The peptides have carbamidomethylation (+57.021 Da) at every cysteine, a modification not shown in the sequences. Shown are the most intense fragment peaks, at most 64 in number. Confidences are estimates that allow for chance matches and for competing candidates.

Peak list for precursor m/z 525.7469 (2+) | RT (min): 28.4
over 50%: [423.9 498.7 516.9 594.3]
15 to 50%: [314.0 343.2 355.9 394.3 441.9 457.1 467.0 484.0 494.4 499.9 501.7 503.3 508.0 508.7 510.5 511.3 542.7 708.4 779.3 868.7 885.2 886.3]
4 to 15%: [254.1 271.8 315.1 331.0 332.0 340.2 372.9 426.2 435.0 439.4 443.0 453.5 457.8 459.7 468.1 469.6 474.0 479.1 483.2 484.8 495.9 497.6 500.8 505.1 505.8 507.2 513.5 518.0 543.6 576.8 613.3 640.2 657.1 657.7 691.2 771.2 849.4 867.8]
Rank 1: SALANAENNF
Probability: 0.99
PTMs: none
Mass error: +1.4 ppm
Intensity explained: 34%
Bonds covered: 6 of 9
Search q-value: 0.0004
Protein match: Large ribosomal subunit protein uL22 (rplV, A0A1F2PM51)
Observed mass: 1049.479 Da
Residues the ladder does not order: S1-L3, A6-E7
Peak labels: y3 at 394.3 | y5 at 594.3 | y6 at 708.4 | y7 at 779.3 | b4 at 343.2 | b5 at 457.1 | b7 at 657.1 | b8 at 771.2 | b9 at 885.2 | y4-H2O at 505.1 | y6-NH3 at 691.2 | b3-H2O at 254.1 | b5-H2O at 439.4 | b7-NH3 at 640.2 | parent-H2O(2+) at 516.9 | b9 iso1 at 886.3

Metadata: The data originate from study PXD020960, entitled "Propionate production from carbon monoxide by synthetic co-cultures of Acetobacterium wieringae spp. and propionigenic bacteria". Species in the dataset: Acetobacterium wieringae and Anaerotignum neopropionicum DSM 3847. Experimental condition: strain: Acetobacterium wieringae strain JM + Anaerotignum neopropionicum DSM 3847; material: cell pellet; treatment: carbon monoxide with 20 mM acetate; medium: basal medium with 1 mM formate, 0.1 g/L yeast extract, 20 mM acetate, CO/N2/CO2 (50:30:20) headspace; time: day 15; extract: SDS lysate, in-gel trypsin digest; fraction: gel slice 4. Cleavage enzyme: trypsin. Fragmentation was carried out by CID, with LTQ Orbitrap as the instrument. Fragment masses are of low resolution, good to about 0.5 m/z.